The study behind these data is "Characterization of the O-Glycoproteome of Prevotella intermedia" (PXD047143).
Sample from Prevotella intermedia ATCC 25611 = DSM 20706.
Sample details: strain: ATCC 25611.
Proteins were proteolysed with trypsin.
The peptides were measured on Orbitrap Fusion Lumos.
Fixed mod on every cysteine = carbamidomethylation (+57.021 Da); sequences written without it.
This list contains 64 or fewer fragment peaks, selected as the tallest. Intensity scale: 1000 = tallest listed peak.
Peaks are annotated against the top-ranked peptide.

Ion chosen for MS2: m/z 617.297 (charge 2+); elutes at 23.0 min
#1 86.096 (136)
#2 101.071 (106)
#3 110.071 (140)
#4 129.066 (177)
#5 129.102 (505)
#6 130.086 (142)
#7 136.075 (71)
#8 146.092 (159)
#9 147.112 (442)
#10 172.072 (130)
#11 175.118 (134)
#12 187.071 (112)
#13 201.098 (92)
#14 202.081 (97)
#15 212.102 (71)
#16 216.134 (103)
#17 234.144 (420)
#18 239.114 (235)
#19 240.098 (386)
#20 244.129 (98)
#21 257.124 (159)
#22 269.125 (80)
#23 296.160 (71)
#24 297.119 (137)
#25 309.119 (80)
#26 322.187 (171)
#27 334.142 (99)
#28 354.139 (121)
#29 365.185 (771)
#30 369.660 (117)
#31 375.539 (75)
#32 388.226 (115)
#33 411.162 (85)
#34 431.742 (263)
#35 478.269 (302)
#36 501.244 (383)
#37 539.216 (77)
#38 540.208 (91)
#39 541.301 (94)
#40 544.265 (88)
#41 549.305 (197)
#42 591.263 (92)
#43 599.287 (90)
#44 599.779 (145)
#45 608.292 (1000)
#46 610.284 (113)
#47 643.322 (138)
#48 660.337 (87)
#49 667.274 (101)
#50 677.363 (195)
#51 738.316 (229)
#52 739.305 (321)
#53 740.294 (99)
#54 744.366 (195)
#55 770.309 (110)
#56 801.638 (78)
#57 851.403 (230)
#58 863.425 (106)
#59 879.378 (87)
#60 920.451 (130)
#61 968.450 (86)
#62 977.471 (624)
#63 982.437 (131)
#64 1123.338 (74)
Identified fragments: y1 +K (147.11), y2 +S (234.14), y3 +M (365.19), y4 +I (478.27), y5 +A (549.31), y6 +Q (677.36), y8 +GE (863.43), y9 +G (920.45), y10 +G (977.47), b2 +QQ (257.12), y1-18 (129.10), y1-17 (130.09), y2-18 (216.13), y6-17 (660.34), y11-18(2+) (544.27), b2-18 (239.11), b2-17 (240.10), b3-17 (297.12), b4-17 (354.14), b5-17 (411.16), b6-18 (539.22), b6-17 (540.21), b7-18 (667.27), b8-18 (738.32), b8-17 (739.31), b9-18 (851.40), b10-18 (982.44), a1 (101.07), precursor-18(2+) (608.29), int. GGG (172.07), int. GE (187.07), immonium L/I (86.10)
Candidate: QQGGGEQAIMSK
Confidence in the match: 99%
PTMs: none
Formula: C49H84N16O19S
Calculated mass: 1232.5819 Da
Backbone bonds with an ion: 9 of 11
Protein: Threonine--tRNA ligase (thrS, A0A1P8JL00)
Position in protein: 619-630
Neutral mass: 1232.579 Da
Residues the ladder does not order: G5-E6